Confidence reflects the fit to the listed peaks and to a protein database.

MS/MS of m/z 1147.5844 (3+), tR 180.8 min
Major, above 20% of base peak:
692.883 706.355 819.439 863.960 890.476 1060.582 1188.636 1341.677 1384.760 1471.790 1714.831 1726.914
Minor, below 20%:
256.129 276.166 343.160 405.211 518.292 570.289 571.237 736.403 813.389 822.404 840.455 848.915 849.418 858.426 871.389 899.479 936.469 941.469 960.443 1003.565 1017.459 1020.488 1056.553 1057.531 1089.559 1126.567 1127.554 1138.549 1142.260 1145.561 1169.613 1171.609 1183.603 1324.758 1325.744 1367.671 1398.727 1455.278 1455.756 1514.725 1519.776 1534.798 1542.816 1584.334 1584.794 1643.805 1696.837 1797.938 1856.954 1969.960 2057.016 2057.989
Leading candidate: SAASGSAGGGSVAK[Carbamidomethyl]PVSNTAP[Oxidation]AASPVQGIALGMIETR (prob. 40%); or other (prob. 60%)
Ion assignments: 1384.760 y13; 1726.914 y17; 863.960 y17^2+; 1714.831 b20; 1471.790 y14; 890.476 y8; 706.355 y6; 1060.582 y10; 1188.636 y11; 819.439 y7; 692.883 y13^2+; 1341.677 b16; 1542.816 y15; 1145.561 b14; 343.160 P[Oxidation]AAS internal; 849.418 b20-NH3^2+; 1643.805 b19; 1003.565 y9; 813.389 b19-H2O^2+; 736.403 y14^2+; 518.292 y4; 848.915 b20-H2O^2+; 276.166 y2; 899.479 y18^2+; 960.443 b13; 871.389 b12-H2O; 405.211 y3; 1020.488 b24-NH3^2+; 822.404 b19^2+; 1455.278 y30^2+; 1696.837 b20-H2O; 1969.960 b23; 1171.609 y11-NH3; 256.129 AP[Oxidation]A internal; 570.289 PVSNTA internal; 1797.938 y18; 1127.554 b14-H2O

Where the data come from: Experimental condition: organism: Synechococcus; treatment: uninfected. enzyme=trypsin. Acquisition details: instrument Q Exactive, fragmentation HCD.